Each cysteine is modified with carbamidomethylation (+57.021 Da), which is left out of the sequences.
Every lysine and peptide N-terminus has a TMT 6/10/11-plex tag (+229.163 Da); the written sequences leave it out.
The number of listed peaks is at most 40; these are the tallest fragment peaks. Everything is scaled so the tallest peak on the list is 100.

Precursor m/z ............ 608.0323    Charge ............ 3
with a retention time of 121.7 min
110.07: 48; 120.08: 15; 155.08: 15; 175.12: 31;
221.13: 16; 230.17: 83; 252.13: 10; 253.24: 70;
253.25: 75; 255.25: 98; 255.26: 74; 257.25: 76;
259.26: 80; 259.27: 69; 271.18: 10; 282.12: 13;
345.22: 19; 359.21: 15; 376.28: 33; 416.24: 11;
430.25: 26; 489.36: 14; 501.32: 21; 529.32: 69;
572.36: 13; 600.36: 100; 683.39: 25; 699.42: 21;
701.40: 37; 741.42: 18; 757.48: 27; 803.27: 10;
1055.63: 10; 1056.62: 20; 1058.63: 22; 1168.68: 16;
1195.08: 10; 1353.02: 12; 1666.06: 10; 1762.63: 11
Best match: EGLATIPGPPGNIK, 99%
Molecular formula: C77[13C]8H142N18[15N]2O23; Theoretical neutral mass: 1821.0766 Da; Intensity explained: 34%; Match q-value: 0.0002; Protein: Uncharacterized protein (MGAL_10B022346, A0A8B6ETT5); Residues: 448-461; Order not fixed by the main ion series: I6-P9, P10-N12
Matched peaks:
110.07: 48 [none]; 120.08: 15 [none]; 155.08: 15 [none]; 175.12: 31 [none];
221.13: 16 [none]; 230.17: 83 [intact tag]; 252.13: 10 [int. PGP]; 253.24: 70 [none];
253.25: 75 [none]; 255.25: 98 [none]; 255.26: 74 [none]; 257.25: 76 [none];
259.26: 80 [none]; 259.27: 69 [none]; 271.18: 10 [none]; 282.12: 13 [none];
345.22: 19 [none]; 359.21: 15 [b_1]; 376.28: 33 [y_1]; 416.24: 11 [b_2];
430.25: 26 [none]; 489.36: 14 [y_2]; 501.32: 21 [a_3]; 529.32: 69 [b_3];
572.36: 13 [a_4]; 600.36: 100 [b_4]; 683.39: 25 [b_5-18]; 699.42: 21 [none];
701.40: 37 [b_5]; 741.42: 18 [none]; 757.48: 27 [y_5]; 803.27: 10 [none];
1055.63: 10 [none]; 1056.62: 20 [none]; 1058.63: 22 [none]; 1168.68: 16 [none];
1195.08: 10 [none]; 1353.02: 12 [none]; 1666.06: 10 [none]; 1762.63: 11 [none]

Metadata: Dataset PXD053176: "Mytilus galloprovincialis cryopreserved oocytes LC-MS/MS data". In terms of species, the sample is from Mytilus galloprovincialis. Sample conditions: material: oocytes; multiplexed conditions: seawater control, DMSO 1.5 M, ethylene glycol 1.5 M, each cryoprotectant with flash freezing or monitored slow freezing; fraction: 6. Cleaved with trypsin. The measurements were made on LTQ Orbitrap Elite.